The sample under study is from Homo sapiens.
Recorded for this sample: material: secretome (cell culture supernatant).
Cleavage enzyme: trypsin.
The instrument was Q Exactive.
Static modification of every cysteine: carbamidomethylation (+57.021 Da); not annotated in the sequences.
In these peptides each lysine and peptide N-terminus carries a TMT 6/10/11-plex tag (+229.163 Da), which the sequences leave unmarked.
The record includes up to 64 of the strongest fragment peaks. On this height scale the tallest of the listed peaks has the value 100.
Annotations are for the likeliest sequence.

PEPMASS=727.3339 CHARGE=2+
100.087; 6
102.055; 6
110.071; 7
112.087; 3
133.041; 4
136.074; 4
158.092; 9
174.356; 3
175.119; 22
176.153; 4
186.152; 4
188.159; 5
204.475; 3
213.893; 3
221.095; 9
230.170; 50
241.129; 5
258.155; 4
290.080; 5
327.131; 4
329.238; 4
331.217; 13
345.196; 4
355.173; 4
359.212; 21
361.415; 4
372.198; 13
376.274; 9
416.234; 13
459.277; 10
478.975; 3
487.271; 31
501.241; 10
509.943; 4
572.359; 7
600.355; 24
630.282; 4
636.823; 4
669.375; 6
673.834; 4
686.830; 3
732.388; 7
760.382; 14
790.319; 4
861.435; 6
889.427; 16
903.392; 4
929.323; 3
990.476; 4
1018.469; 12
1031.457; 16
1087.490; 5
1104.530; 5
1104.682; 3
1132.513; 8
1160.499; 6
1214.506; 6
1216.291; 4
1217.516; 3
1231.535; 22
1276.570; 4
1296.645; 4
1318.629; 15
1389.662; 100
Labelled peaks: 175.119 is y1, 359.212 is b1, 416.234 is b2, 487.271 is b3, 600.355 is b4, 760.382 is b5, 889.427 is b6, 1018.469 is b7, 1132.513 is b8, 158.092 is y1-NH3, 258.155 is y2-CH4SO, 372.198 is y3-CH4SO, 501.241 is y4-CH4SO, 630.282 is y5-CH4SO, 790.319 is y6-CH4SO, 903.392 is y7-CH4SO, 1031.457 is y9-CH4SO, 331.217 is a1, 459.277 is a3, 572.359 is a4, 732.388 is a5, 861.435 is a6, 990.476 is a7, 102.055 is E immonium, 112.087 is R-NH3 immonium, 133.041 is C(cam) immonium, 230.170 is whole tag
Best match: EGALCEENM(+15.99)R
Conf.: 0.99
Modifications: oxidation on M9; Precursor error: -0.5 ppm; Share of listed intensity explained: 54%; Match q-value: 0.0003; From protein: Elongation factor 2 (EEF2, P13639); Location: 689-698; Protein's organism: Homo sapiens; Neutral mass: 1452.653 Da; Stretches of unproven order: none